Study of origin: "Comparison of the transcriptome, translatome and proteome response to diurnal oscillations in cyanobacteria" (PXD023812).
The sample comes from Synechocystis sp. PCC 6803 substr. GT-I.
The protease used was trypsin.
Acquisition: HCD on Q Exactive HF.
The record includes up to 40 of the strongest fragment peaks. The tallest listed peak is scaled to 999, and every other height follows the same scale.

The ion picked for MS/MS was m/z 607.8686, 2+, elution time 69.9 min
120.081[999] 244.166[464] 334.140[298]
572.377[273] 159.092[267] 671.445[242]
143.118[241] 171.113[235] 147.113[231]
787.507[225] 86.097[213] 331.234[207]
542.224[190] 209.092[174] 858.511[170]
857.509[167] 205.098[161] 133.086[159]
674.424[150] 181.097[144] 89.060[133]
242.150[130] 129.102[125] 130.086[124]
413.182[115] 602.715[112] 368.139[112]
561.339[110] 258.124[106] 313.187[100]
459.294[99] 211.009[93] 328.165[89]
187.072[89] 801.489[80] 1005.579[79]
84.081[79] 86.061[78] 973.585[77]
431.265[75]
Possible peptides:
- GLAWLIFGIPK, probability 99%
Modified residues: none | Theoretical neutral mass: 1213.7223 Da | Precursor error: +0.3 ppm | Share of listed intensity explained: 56% | Backbone bonds with an ion: 7 of 10 | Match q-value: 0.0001 | Protein: Ferredoxin--NADP reductase (petH, Q55318)
Annotation: 120.081 immonium F | 244.166 y2 | 159.092 immonium W | 143.118 a2 | 171.113 b2 | 147.113 y1 | 787.507 y7 | 86.097 immonium L/I | 205.098 internal-FG | 674.424 y6 | 242.150 b3 | 129.102 y1-18 | 130.086 y1-17 | 561.339 y5 | 258.124 internal-AW | 84.081 immonium K-17 | 973.585 y8 | 431.265 internal-LIFG